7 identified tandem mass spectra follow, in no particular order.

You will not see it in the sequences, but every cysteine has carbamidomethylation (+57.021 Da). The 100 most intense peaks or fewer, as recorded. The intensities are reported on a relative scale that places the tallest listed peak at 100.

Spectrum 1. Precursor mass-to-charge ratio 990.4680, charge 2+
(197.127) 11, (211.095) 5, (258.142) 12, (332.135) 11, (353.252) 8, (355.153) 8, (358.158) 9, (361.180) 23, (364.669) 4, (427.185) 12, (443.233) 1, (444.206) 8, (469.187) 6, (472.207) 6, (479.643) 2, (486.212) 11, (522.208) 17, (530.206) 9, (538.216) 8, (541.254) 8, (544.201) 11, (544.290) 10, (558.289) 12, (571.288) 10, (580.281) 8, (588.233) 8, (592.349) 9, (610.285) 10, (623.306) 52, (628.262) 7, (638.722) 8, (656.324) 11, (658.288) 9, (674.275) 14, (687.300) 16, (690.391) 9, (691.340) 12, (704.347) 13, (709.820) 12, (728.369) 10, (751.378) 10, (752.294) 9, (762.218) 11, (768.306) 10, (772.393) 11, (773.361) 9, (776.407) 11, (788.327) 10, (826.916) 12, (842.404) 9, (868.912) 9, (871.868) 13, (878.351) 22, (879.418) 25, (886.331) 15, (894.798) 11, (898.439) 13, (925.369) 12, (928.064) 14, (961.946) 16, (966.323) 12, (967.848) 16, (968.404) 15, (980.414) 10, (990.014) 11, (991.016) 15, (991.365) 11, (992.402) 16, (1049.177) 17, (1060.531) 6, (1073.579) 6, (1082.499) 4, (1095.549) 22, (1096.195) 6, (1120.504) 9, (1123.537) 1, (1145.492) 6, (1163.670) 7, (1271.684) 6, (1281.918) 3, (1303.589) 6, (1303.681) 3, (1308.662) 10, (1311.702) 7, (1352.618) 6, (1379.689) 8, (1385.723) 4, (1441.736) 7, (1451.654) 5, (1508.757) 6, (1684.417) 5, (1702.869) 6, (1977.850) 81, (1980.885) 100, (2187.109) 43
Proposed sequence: EAAEAEADVPVFQYVGER (strong)
Elemental formula: C87H130N22O31
Mass error: -2.9 ppm
Protein: RCC1-like G exchanging factor-like protein (Rcc1l, Q9CYF5)
Position in protein: 34-51
Peak annotations:
y3: 361.180
y4-NH3: 443.233
a5: 444.206
b5: 472.207
y5: 623.306
y6: 751.378
y7: 898.439
b11: 1082.499
y11: 1308.662
y12: 1379.689
y13: 1508.757

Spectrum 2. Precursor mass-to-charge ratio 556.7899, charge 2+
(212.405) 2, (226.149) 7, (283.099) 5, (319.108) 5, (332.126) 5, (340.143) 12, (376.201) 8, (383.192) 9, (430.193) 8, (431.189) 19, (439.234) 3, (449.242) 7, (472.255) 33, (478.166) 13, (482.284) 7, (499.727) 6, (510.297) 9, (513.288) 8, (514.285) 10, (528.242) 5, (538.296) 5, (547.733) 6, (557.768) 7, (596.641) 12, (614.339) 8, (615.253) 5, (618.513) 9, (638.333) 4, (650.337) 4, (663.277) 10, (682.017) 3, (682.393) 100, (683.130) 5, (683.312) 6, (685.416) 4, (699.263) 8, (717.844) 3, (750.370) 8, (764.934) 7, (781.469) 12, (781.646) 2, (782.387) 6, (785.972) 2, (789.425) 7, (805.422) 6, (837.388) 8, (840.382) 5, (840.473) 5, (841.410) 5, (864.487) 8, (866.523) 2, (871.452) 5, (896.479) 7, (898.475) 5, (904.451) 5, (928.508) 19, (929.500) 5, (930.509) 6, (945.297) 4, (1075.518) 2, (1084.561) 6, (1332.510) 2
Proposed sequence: SPM[Oxidation]VPLPMPK (very strong)
Elemental formula: C50H85N11O13S2
Mass error: -10.5 ppm
Protein: Carnitine O-acetyltransferase (Crat, P47934)
Position in protein: 370-379
Peak annotations:
b3: 332.126
b4: 431.189
internal-PLPM: 439.234
y4: 472.255
y9^2+: 513.288
b5: 528.242
y6: 682.393
y7: 781.469
b8-CH4SO: 805.422
y8: 928.508

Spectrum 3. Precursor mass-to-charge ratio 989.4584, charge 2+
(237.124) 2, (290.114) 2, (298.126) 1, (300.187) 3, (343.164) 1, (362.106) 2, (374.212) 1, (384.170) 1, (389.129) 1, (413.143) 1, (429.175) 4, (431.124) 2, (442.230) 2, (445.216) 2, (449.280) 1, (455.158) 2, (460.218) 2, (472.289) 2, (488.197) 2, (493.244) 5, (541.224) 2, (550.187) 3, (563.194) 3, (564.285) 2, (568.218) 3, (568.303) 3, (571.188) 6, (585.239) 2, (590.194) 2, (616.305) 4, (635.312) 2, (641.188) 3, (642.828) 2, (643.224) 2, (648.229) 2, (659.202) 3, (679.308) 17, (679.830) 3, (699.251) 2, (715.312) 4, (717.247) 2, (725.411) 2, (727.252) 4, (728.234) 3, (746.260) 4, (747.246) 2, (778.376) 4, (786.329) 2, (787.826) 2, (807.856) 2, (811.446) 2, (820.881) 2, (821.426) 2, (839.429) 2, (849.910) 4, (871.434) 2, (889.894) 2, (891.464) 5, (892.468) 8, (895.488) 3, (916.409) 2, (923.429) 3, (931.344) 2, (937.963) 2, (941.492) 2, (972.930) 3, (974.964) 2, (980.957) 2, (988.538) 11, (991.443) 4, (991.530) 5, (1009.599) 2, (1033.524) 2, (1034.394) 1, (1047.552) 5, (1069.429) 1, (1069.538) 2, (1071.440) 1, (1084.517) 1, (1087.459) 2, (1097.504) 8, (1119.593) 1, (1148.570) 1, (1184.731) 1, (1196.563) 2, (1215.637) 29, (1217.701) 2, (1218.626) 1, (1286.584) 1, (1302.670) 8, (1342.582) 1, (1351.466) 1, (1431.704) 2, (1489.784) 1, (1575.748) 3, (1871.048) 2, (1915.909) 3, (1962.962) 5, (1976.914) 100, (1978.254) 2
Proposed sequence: EANNCSSPAGVLVDAMSQK (very strong)
Elemental formula: C79H132N24O31S2
Mass error: +4.6 ppm
Protein: Signal transducer and activator of transcription 5A (Stat5a, P42230)
Position in protein: 122-140
Peak annotations:
internal-SSPA: 343.164
b4: 429.175
y4: 493.244
y5: 564.285
b5-H2O: 571.188
y13-H2O^2+: 642.828
b6-NH3: 659.202
y6: 679.308
y7: 778.376
y8: 891.464
y18-NH3^2+: 916.409
b9: 931.344
prec-NH3^2+: 980.957
y10: 1047.552
b11-H2O: 1069.429
b11: 1087.459
y12: 1215.637
y13: 1302.670

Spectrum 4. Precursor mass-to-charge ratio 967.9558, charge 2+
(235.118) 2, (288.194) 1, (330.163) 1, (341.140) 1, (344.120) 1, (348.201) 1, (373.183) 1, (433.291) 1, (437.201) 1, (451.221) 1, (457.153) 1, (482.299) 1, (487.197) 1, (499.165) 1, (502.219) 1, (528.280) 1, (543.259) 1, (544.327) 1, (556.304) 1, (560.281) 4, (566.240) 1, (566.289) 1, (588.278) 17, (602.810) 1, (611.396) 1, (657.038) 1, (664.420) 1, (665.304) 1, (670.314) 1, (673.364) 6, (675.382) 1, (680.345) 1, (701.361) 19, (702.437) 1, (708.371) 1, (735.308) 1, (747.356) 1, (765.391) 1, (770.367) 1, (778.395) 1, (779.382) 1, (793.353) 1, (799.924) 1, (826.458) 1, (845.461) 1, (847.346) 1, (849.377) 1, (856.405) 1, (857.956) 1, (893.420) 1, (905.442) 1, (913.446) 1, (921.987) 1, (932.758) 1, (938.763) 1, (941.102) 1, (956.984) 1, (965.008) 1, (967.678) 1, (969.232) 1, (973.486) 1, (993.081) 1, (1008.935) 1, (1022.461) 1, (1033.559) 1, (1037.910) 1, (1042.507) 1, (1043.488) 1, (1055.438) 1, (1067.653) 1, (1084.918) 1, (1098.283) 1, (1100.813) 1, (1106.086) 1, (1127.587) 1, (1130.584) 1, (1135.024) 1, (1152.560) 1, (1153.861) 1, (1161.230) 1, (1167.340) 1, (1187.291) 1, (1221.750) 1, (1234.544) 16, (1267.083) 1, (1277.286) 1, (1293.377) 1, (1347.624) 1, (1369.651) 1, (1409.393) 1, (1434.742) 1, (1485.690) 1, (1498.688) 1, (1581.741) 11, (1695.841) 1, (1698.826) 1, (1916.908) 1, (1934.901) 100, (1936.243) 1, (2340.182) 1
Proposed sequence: [Gln->pyro-Glu]-QEIPHIPDEDIVEMMR (strong)
Elemental formula: C83H131N21O28S2
Mass error: +2.9 ppm
Protein: Beta-defensin (Defb23, Q30KP0)
Position in protein: 69-84
Peak annotations:
internal-IPH: 348.201
y3: 437.201
b4: 451.221
internal-PDED: 457.153
a5: 560.281
y4: 566.240
b5: 588.278
a6: 673.364
b6: 701.361
y6: 778.395
y7: 893.420
b8: 913.446
y8: 1022.461
y10: 1234.544
y11: 1347.624
y13: 1581.741
prec: 1934.901

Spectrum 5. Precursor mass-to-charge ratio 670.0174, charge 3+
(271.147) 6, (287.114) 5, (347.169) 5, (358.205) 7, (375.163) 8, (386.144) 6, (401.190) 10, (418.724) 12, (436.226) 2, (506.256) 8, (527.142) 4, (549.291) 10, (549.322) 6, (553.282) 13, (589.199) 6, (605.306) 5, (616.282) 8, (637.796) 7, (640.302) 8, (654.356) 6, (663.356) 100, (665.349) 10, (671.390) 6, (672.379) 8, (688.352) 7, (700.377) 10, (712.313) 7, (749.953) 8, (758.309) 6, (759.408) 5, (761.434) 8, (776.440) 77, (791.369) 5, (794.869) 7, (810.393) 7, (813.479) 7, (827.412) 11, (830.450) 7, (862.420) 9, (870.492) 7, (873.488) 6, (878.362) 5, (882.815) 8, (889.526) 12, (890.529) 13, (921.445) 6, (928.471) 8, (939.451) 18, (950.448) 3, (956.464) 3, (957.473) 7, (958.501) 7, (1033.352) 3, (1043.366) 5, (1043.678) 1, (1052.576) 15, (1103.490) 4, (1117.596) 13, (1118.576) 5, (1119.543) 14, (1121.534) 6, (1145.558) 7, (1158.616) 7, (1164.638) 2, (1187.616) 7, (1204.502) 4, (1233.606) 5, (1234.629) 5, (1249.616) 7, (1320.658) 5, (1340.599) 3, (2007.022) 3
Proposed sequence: KLNDEVQEYLLNLFNR (strong)
Elemental formula: C90H142N24O28
Mass error: -6.1 ppm
Protein: Dynein, axonemal, heavy chain 6 (Dnah6, E9Q0B6)
Position in protein: 1914-1929
Peak annotations:
y3: 436.226
y4: 549.322
y5: 663.356
y6-NH3: 759.408
y6: 776.440
b7-NH3: 810.393
b7: 827.412
y7: 889.526
y7 M+1: 890.529
a8: 928.471
b8-NH3: 939.451
b8: 956.464
y8: 1052.576
b9: 1119.543

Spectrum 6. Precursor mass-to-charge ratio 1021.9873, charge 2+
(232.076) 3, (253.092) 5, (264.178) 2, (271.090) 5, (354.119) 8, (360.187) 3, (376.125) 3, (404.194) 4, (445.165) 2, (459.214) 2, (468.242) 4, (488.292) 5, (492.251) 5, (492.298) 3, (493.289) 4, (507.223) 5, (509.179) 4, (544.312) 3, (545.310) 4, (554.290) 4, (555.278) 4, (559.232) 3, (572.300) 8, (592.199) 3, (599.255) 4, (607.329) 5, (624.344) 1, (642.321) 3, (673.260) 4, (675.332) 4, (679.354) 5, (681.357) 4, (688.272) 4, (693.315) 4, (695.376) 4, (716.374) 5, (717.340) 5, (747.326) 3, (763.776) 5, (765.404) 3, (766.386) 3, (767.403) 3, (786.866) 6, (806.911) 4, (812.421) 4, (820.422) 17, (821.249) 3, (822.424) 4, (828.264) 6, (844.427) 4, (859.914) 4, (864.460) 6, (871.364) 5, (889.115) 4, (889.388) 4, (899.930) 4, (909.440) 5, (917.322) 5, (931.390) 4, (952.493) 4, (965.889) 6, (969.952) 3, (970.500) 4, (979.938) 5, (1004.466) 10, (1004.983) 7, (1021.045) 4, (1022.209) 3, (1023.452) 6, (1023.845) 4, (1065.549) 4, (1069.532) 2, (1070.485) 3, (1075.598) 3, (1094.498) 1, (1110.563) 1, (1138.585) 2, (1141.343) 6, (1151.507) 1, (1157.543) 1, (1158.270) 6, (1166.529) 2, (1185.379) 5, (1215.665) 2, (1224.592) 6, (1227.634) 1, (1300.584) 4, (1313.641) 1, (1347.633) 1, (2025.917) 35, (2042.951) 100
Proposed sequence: LSGSNLCSSSWVSADGFLR (strong)
Elemental formula: C87H135N25O30S
Mass error: +3.6 ppm
Protein: Pre-mRNA-processing factor 40 homolog A (Prpf40a, Q9R1C7)
Position in protein: 33-51
Peak annotations:
b5: 459.214
y4: 492.298
a6: 544.312
b6-H2O: 554.290
b6-NH3: 555.278
b6: 572.300
y5: 607.329
y7: 765.404
y8: 864.460
b9-NH3: 889.388
y11: 1224.592

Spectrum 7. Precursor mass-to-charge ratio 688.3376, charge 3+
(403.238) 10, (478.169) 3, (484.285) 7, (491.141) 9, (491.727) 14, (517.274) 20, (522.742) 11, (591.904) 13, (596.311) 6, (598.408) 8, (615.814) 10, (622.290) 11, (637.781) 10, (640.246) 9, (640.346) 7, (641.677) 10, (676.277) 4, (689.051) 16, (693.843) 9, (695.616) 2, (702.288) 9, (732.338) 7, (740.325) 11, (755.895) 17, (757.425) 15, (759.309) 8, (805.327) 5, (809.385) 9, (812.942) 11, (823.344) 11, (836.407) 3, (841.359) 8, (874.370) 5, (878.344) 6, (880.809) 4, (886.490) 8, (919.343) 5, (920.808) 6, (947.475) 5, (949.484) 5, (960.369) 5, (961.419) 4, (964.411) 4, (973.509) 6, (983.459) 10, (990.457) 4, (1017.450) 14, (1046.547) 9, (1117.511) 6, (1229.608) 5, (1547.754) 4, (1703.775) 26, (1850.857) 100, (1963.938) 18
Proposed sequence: VLFSGSSDHSVIMWDIGGR (strong)
Elemental formula: C91H139N25O28S
Mass error: -1.6 ppm
Protein: WD repeat and FYVE domain-containing protein 2 (Wdfy2, Q8BUB4)
Position in protein: 213-231
Peak annotations:
y5: 517.274
y8: 947.475
b10: 1017.450
y9: 1046.547
b12: 1229.608
y16: 1703.775
y17: 1850.857
y18: 1963.938

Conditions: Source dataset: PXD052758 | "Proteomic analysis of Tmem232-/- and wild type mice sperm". This sample is of Mus musculus origin. The study asks how loss of the transmembrane protein TMEM232 causes immotile, malformed sperm and male infertility in mice. Sperm from caudal epididymides of three Tmem232 knockout and three wild-type adult mice were compared by TMT-labelled quantitative proteomics. Protein cleavage by trypsin. Mass spectrometer used: timsTOF Pro. The peak lists were processed by MaxQuant, which moves fragments of known charge to their 1+ m/z.